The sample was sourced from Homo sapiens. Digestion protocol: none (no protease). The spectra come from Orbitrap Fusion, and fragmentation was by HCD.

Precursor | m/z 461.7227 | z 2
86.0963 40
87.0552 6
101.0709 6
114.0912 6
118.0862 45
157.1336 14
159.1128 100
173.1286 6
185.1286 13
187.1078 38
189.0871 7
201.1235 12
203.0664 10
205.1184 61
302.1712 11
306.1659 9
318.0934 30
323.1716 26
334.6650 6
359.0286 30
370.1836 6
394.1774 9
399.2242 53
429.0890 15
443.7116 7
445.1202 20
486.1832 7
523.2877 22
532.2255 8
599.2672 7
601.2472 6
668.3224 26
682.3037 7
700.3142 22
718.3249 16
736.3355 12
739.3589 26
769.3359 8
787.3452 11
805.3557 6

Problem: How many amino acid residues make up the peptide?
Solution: A total of 9 residues.

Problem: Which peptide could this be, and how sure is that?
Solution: SVSDDLTSV, 99%

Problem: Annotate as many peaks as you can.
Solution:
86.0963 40 Imm-L/I
87.0552 6 unknown
101.0709 6 unknown
114.0912 6 unknown
118.0862 45 y1+
157.1336 14 unknown
159.1128 100 a2+
173.1286 6 unknown
185.1286 13 unknown
187.1078 38 b2+
189.0871 7 int(TS)
201.1235 12 unknown
203.0664 10 int(SD)
205.1184 61 y2+
302.1712 11 int(LTS)
306.1659 9 y3+
318.0934 30 int(SDD)
323.1716 26 unknown
334.6650 6 unknown
359.0286 30 unknown
370.1836 6 unknown
394.1774 9 unknown
399.2242 53 unknown
429.0890 15 unknown
443.7116 7 unknown
445.1202 20 unknown
486.1832 7 b5-H2O+
523.2877 22 unknown
532.2255 8 unknown
599.2672 7 b6-H2O+
601.2472 6 unknown
668.3224 26 unknown
682.3037 7 unknown
700.3142 22 b7-H2O+
718.3249 16 b7+
736.3355 12 y7+
739.3589 26 unknown
769.3359 8 unknown
787.3452 11 b8-H2O+
805.3557 6 b8+

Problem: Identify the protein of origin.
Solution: E3 ubiquitin-protein ligase TRIM35 (TRIM35, Q9UPQ4), residues 316 to 324.

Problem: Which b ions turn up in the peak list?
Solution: b2, b7 and b8.

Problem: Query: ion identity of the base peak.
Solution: That's a2+ at m/z 159.1128, in other words the first 2 residues (SV), charge 1+, minus CO.